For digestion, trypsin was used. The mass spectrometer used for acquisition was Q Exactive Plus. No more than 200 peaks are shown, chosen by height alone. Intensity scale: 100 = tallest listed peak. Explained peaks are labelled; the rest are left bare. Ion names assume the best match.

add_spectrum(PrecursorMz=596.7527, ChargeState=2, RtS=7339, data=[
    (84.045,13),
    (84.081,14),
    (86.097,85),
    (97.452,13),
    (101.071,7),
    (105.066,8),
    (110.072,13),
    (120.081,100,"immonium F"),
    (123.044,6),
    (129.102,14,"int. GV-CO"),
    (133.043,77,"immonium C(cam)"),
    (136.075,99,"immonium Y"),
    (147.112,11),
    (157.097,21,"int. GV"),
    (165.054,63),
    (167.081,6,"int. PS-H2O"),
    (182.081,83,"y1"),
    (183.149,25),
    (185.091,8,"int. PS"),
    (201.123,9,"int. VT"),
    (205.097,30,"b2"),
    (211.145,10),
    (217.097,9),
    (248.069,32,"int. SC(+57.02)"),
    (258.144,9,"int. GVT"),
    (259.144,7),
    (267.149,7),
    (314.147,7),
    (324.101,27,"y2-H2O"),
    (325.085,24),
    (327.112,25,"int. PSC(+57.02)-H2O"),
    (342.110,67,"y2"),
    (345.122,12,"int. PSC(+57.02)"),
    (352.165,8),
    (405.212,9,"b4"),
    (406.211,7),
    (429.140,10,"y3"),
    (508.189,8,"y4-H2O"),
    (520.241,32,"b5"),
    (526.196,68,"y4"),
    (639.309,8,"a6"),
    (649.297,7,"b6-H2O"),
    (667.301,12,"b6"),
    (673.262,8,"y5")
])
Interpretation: FGVTDFPSC(+57.02)Y
Conf.: almost certain
Mods: carbamidomethylation on C9; Molecular formula: C55H73N11O17S; Theoretical neutral mass: 1191.4907 Da; Mass error: +0.2 ppm; Share of listed intensity explained: 70%; Backbone bonds with an ion: 7 of 9; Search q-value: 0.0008; Specificity: one end was not made by the enzyme